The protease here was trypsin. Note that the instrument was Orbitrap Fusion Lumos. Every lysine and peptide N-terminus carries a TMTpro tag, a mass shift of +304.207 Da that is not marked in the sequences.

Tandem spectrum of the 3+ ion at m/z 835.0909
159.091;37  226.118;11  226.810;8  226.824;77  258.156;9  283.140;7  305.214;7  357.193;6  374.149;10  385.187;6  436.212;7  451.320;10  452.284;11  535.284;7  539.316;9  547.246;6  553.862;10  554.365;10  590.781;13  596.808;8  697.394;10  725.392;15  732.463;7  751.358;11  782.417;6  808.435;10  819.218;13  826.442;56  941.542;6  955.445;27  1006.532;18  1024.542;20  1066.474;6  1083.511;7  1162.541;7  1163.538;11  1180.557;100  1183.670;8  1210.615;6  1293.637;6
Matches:
- FSWTPTWLPQGFSEVSSSR, firm, 99%
Mods: only the fixed ones | Elemental formula: C110[13C]7H168N26[15N]2O33 | Calculated monoisotopic mass: 2502.2504 Da | Error: +0.2 ppm | Backbone bonds with an ion: 12 of 18 | Measured neutral mass: 2502.251 Da
Peak labels: 436.21 -> y4, 535.28 -> y5, 751.36 -> y7, 955.45 -> y9, 1083.51 -> y10, 1180.56 -> y11, 590.78 -> y11(2+), 1293.64 -> y12, 452.28 -> b1, 539.32 -> b2, 725.39 -> b3, 826.44 -> b4, 1024.54 -> b6, 1210.62 -> b7, 1066.47 -> y10-NH3, 1162.54 -> y11-H2O, 1163.54 -> y11-NH3, 808.44 -> b4-H2O, 1006.53 -> b6-H2O, 697.39 -> a3, 226.12 -> int PQ, 283.14 -> int PQG, 385.19 -> int WTP, 159.09 -> Imm-W, 305.21 -> intact tag